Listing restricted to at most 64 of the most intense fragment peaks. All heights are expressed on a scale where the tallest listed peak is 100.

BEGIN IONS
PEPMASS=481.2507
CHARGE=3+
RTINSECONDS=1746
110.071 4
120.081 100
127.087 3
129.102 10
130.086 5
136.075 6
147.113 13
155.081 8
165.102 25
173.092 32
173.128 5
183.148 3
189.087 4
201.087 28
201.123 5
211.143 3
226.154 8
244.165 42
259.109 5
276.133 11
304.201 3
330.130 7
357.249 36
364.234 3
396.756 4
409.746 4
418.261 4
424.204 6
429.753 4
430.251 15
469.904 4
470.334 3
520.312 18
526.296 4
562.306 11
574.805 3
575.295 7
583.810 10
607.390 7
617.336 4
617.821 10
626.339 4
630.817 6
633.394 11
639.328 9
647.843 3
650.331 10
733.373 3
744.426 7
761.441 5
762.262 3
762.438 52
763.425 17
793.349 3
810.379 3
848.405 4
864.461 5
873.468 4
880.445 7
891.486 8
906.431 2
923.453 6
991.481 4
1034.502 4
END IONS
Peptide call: FQDTDGK(+43.01)HLLPK
Match confidence: probable, 85%
Alternatives: something else - outside chance, 15%
Modifications: carbamylation on K7
Molecular formula: C64H100N18O20
Theoretical neutral mass: 1440.7361 Da
Share of listed intensity explained: 44%
Bond coverage: 9 of 11
Measured neutral mass: 1440.730 Da
Order not fixed by the main ion series: T4-D5, G6-K7
Fragment assignments:
  110.071 immonium H
  120.081 immonium F
  129.102 y1-H2O+
  130.086 y1-NH3+
  147.113 y1+
  183.148 int. LP-CO
  211.143 int. LP
  226.154 y2-H2O+
  244.165 y2+
  259.109 b2-NH3+
  276.133 b2+
  304.201 y5++
  357.249 y3+
  364.234 int. HLL
  409.746 y7-NH3++
  418.261 y7++
  470.334 y4+
  526.296 y9++
  574.805 y10-H2O++
  575.295 y10-NH3++
  583.810 y10++
  607.390 y5+
  647.843 y11++

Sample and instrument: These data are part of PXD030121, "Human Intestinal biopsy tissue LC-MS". Species: Homo sapiens. Recorded for this sample: material: colon biopsy tissue; clinical group: severe ulcerative colitis; treatment: none (no infliximab history). For digestion, trypsin was used. Run on Orbitrap Exploris 480, fragmented with HCD.